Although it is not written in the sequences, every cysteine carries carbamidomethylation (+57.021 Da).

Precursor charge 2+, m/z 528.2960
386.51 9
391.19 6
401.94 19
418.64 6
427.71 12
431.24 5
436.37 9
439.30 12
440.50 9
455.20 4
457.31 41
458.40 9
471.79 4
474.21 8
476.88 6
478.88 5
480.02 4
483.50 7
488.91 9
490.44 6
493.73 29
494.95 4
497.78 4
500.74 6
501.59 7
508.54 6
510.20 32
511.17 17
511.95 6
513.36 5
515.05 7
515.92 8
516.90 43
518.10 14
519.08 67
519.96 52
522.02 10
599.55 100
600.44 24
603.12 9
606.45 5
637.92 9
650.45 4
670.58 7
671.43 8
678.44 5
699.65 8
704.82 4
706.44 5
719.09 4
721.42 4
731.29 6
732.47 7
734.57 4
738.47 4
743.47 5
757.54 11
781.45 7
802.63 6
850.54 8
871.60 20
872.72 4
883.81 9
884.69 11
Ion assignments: {"y(6)": 599.55, "y(7) +A": 670.58, "y(8) +S": 757.54, "y(9) +N": 871.60, "y(9)^2": 436.37, "b(5)": 457.31, "b(8) +PAI": 738.47, "b(5)-H2O": 439.30, "b(8)-NH3": 721.42, "parent-H2O^2": 519.08, "b(5) M+1": 458.40, "y(6) M+1": 600.44, "y(9) M+1": 872.72}
First choice: LANSAPAINGK
Confidence: secure, 99%
PTMs: none
Calculated mass: 1054.5771 Da
Mass error: +0.3 ppm
Backbone bonds with an ion: 5 of 10
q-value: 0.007
Order not shown by the fragments: L1-A2, P6-I8, N9-K11

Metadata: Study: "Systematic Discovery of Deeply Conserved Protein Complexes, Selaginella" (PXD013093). This one is from Selaginella moellendorffii. The sample: run type: fraction series; material: green tissue; extract: native protein extract, size exclusion chromatography; fraction: SEC fraction 33. Protease: trypsin. Spectra from Orbitrap Fusion Lumos. Fragment masses are of low resolution, good to about 0.5 m/z.